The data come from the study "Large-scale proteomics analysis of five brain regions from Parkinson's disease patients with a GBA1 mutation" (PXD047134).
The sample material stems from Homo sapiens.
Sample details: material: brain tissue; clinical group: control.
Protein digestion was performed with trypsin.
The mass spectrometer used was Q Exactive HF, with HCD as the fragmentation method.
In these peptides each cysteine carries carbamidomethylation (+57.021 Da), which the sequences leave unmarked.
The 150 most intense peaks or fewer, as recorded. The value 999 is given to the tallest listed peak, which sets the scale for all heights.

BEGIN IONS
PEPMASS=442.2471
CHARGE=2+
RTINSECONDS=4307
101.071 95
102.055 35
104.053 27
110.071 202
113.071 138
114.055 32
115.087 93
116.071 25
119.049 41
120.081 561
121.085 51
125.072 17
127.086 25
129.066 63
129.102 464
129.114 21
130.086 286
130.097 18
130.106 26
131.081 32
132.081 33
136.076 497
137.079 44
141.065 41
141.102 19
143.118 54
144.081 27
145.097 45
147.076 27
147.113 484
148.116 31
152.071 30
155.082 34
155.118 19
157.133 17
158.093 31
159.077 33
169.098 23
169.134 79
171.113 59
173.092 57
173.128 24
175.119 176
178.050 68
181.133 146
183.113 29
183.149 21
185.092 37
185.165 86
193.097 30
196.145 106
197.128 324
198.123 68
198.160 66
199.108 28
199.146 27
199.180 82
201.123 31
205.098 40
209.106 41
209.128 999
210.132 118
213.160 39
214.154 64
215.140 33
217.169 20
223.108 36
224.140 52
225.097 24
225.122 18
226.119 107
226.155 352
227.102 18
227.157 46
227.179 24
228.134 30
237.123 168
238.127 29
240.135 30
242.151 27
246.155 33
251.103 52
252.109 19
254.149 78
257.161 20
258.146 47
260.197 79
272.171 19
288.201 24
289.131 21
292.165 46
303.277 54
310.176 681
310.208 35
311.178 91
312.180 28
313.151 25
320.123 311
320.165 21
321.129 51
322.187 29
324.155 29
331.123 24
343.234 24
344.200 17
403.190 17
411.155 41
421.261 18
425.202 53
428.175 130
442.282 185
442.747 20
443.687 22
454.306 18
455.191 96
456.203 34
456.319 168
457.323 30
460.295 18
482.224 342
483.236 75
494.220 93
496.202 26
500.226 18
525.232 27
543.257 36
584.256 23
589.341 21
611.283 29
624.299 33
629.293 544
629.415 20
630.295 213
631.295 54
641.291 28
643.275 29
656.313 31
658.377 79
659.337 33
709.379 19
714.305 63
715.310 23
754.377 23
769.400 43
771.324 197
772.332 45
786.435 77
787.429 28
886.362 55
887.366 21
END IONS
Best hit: PQSDPVLK
How sure: very high
Close rivals: none found
Mods: none; Molecular formula: C39H66N10O13; Theoretical neutral mass: 882.4811 Da; Precursor error: -1.6 ppm; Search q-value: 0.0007; Organism: Homo sapiens; Precursor neutral mass: 882.480 Da; Cleavage: one end was not made by the enzyme; Stretches of unproven order: none
Fragment ions: imm Q at 101.071, y_1-18 at 129.102, y_1-17 at 130.086, y_1 at 147.113, y_1 M+1 at 148.116, a_2 at 198.123, b_2 at 226.119, y_2 at 260.197, b_3 at 313.151, b_4-17 at 411.155, b_4 at 428.175, y_4 at 456.319, y_4 M+1 at 457.323, b_5 at 525.232, b_6 at 624.299, y_6 at 658.377, y_7 at 786.435